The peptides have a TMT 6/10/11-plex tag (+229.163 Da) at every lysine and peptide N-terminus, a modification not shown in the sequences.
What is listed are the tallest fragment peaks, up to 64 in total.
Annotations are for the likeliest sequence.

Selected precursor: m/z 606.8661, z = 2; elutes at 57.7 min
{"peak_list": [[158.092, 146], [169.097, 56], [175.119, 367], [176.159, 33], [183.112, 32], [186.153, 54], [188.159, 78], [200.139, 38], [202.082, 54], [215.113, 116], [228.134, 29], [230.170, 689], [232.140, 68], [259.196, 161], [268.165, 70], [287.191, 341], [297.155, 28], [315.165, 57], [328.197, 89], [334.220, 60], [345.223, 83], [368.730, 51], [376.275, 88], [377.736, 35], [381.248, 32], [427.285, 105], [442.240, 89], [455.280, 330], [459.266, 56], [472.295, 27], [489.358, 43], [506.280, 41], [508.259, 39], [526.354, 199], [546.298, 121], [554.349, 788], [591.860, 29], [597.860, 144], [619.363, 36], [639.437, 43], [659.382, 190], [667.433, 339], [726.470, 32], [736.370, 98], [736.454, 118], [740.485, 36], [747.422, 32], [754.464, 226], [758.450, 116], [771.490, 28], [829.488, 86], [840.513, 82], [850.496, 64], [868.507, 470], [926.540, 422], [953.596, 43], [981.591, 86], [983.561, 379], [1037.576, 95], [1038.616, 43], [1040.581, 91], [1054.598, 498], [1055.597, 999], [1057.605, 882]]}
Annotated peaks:
ion	m/z
y_1	175.119
y_2	232.140
y_3	345.223
y_4	459.266
y_5	546.298
y_6	659.382
y_7	758.450
y_8	829.488
y_9	926.540
b_1	287.191
b_3	455.280
b_4	554.349
b_5	667.433
b_6	754.464
b_7	868.507
b_8	981.591
b_9	1038.616
y_1-17	158.092
y_2-17	215.113
y_3-17	328.197
y_4-17	442.240
b_6-18	736.454
b_7-18	850.496
a_1	259.196
a_3	427.285
a_4	526.354
a_5	639.437
a_6	726.470
a_7	840.513
a_8	953.596
parent-18^2	597.860
internal PA	169.097
internal NL-28	200.139
internal SN	202.082
internal NL	228.134
internal PAV	268.165
internal LSN-18	297.155
internal LSN	315.165
internal PAVL	381.248
tag ion	230.170
Rank 1: GPAVLSNLGR (prob. 0.99)
Modified residues: only the fixed ones
Elemental formula: C50[13C]4H94N15[15N]O15
Monoisotopic mass: 1211.7189 Da
Precursor error: -1.0 ppm
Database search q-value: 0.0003
Protein: Cytochrome b-c1 complex subunit 7 (UQCR-14, Q9VXI6)
Position in protein: 9-18
Residues the ladder does not order: none

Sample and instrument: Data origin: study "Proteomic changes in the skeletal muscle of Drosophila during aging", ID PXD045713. Species sampled: Drosophila melanogaster. Sample conditions: run type: fraction series; strain: w1118; material: thorax (skeletal muscle), male; mixed conditions: age 1 week and 8 weeks; fraction: 3. Digestion of the proteins employed trypsin. The peptide ions were fragmented by HCD; the mass spectrometer was Orbitrap Fusion.